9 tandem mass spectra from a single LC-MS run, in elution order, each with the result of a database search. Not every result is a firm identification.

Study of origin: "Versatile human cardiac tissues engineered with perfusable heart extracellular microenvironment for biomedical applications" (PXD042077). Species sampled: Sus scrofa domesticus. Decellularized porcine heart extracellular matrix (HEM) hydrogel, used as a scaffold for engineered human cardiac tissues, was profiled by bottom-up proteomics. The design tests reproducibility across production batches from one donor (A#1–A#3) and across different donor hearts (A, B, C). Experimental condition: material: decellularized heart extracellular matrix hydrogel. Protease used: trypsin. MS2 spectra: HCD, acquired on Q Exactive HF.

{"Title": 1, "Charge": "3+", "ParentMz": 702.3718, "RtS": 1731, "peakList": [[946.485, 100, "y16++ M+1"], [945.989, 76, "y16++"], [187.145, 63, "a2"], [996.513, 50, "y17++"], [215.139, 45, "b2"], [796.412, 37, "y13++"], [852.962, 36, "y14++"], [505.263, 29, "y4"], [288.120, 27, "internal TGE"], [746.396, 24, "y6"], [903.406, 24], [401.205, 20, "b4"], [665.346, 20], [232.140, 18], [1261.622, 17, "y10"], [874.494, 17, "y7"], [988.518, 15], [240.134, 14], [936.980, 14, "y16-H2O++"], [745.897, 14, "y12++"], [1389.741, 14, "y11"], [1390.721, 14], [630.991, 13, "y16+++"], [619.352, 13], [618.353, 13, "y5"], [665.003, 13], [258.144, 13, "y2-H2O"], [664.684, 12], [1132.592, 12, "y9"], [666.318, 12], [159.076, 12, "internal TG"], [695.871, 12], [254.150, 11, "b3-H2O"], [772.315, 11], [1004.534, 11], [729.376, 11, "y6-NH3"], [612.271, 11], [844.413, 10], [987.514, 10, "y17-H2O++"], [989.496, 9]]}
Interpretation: ITGEITTKEEQ[Deamidated]KQITQEK
Confidence: 95%
Modifications: deamidation on Q11
Order not fixed by the main ion series: G3-E4, E10-Q11, T15-K18

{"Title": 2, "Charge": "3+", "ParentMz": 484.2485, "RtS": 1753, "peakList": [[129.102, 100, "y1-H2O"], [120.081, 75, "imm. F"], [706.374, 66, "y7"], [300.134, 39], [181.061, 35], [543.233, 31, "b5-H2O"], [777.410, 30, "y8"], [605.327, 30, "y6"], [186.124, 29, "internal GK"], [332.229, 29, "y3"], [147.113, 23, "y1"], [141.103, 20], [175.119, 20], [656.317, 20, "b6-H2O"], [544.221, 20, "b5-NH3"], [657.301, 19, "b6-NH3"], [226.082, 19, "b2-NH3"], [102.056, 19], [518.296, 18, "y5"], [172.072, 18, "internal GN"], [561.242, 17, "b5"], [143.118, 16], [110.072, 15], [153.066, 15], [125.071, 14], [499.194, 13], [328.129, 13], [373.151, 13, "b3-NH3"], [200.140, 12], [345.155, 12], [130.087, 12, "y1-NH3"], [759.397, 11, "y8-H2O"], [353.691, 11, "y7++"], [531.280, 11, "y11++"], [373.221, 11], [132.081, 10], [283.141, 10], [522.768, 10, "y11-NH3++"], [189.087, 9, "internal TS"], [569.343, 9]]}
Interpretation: [Carbamidomethyl]-QGFGNIATSADGKK
Confidence: 60%

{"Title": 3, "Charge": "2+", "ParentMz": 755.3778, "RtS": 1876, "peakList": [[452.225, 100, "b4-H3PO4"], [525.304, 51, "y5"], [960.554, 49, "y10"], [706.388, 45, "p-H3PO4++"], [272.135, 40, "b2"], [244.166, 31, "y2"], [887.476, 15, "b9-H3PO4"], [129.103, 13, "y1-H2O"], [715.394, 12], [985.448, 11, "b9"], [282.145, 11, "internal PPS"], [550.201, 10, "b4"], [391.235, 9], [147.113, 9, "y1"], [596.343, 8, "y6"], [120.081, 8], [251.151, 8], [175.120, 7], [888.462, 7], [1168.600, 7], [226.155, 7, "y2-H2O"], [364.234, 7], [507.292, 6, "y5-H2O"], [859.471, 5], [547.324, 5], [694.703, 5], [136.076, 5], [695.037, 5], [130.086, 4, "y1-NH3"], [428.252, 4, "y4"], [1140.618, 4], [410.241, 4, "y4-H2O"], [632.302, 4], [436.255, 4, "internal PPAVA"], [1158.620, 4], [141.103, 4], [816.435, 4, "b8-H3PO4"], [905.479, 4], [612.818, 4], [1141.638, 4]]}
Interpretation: RDPT[Phospho]PPAVAPPSPK
Confidence: 98%
Modifications: phosphorylation on T4
Order not fixed by the main ion series: R1-D2, P3-T4, P5-V8, P11-S12

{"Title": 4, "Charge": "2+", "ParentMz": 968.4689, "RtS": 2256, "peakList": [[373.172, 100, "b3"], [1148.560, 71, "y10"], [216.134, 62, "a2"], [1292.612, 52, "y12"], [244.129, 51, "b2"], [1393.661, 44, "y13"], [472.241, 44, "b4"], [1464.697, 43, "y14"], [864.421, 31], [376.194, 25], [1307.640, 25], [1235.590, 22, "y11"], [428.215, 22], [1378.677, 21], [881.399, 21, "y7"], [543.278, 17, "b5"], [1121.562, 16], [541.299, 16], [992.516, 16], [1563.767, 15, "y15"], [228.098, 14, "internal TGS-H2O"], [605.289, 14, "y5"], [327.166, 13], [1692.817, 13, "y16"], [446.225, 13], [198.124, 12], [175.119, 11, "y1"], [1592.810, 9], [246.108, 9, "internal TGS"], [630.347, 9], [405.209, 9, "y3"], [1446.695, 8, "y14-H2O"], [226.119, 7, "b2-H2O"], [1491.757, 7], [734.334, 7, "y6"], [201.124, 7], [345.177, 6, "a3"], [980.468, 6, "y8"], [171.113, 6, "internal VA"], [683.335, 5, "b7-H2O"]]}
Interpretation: [Carbamidomethyl]-SVEVATGSPAVFEAETER
Confidence: 70%

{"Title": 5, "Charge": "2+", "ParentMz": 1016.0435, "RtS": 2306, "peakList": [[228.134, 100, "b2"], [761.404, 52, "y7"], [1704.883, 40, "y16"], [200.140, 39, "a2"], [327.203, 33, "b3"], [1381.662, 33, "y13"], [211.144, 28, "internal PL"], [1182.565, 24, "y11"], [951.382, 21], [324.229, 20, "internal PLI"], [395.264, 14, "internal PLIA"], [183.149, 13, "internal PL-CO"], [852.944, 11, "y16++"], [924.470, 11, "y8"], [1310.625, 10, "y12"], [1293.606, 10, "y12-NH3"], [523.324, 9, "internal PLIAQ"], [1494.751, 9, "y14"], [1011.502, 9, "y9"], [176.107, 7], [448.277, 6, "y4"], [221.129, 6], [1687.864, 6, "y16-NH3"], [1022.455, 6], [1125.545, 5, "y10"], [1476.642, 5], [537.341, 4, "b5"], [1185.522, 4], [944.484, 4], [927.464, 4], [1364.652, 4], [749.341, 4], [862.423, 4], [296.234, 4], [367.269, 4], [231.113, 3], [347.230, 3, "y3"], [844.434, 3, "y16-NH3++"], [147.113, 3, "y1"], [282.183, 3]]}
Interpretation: [Carbamidomethyl]-VAVPLIAQGNSYPSETTVK
Confidence: 70%

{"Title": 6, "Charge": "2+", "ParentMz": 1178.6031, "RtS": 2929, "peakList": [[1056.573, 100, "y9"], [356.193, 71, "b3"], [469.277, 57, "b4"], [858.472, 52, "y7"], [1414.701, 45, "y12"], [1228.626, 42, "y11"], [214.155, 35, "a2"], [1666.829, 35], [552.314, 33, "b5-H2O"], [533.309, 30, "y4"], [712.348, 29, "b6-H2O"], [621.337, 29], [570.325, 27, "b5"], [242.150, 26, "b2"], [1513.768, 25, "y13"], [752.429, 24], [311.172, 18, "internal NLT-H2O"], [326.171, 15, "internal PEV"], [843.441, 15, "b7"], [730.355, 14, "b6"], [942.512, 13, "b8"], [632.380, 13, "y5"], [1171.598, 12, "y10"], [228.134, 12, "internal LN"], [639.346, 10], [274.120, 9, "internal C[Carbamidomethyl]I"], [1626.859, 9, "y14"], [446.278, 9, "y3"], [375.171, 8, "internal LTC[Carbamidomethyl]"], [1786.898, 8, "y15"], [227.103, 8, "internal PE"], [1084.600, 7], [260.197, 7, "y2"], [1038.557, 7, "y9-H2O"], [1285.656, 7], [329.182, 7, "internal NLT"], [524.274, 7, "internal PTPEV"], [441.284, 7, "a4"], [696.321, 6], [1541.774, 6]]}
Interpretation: [Carbamidomethyl]-ALNLTC[Carbamidomethyl]IVWGDPTPEVSWLK
Confidence: 75%

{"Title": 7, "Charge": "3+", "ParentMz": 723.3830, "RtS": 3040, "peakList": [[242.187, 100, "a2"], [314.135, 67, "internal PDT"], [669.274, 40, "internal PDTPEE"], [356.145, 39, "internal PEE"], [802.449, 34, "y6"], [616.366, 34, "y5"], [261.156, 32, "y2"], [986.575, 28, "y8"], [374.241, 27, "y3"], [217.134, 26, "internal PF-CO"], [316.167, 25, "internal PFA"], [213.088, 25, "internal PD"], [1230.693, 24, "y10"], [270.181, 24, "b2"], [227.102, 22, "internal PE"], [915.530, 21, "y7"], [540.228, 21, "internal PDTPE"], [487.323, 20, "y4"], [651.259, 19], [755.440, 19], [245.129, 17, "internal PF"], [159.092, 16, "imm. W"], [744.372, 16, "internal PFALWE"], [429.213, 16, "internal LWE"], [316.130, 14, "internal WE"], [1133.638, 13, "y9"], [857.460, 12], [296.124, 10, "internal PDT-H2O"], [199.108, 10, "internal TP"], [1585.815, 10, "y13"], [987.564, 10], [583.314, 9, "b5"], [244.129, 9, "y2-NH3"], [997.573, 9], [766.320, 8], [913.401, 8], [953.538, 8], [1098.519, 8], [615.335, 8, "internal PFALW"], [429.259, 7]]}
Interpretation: [Carbamidomethyl]-VLPDTPEEPFALWEILNK
Confidence: 70%

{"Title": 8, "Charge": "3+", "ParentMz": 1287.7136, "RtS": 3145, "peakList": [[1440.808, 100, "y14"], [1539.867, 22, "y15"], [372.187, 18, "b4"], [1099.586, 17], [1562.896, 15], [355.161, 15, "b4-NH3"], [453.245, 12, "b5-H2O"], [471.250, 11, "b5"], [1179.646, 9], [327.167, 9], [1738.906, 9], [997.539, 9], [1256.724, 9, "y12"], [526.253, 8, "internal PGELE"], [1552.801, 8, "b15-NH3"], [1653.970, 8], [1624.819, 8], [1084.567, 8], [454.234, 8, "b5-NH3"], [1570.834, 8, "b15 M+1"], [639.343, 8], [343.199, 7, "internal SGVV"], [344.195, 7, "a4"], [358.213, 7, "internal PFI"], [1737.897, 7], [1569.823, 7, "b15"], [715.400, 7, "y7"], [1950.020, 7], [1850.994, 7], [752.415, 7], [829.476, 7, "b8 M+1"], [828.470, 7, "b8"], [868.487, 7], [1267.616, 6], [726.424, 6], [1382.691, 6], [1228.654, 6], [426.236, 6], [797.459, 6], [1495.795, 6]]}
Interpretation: QSGVVPFILQAKN[Deamidated]ADPGELELIVPSPAFILAAESLPK via the M+1 peak
Confidence: 45%
Competing matches: QSGVVPFILQ[Deamidated]AKNADPGELELIVPSPAFILAAESLPK via the M+1 peak 10%

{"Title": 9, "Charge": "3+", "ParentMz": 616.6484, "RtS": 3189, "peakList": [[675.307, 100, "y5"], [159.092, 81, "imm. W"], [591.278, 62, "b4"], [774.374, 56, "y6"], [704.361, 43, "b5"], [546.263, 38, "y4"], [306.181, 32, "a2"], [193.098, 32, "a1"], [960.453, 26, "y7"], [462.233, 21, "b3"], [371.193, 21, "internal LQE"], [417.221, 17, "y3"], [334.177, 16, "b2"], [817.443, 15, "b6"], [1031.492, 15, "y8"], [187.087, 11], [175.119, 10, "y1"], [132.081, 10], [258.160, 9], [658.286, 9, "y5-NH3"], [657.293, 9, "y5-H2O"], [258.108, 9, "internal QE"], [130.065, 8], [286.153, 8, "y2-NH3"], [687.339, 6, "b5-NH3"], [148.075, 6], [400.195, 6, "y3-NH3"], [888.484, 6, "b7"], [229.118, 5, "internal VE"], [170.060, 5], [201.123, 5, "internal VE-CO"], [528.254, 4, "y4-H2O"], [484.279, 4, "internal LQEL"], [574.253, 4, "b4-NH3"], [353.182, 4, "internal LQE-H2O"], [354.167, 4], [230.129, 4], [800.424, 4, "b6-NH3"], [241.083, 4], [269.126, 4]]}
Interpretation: [Carbamidomethyl]-YLQELLAWVEENQR
Confidence: 70%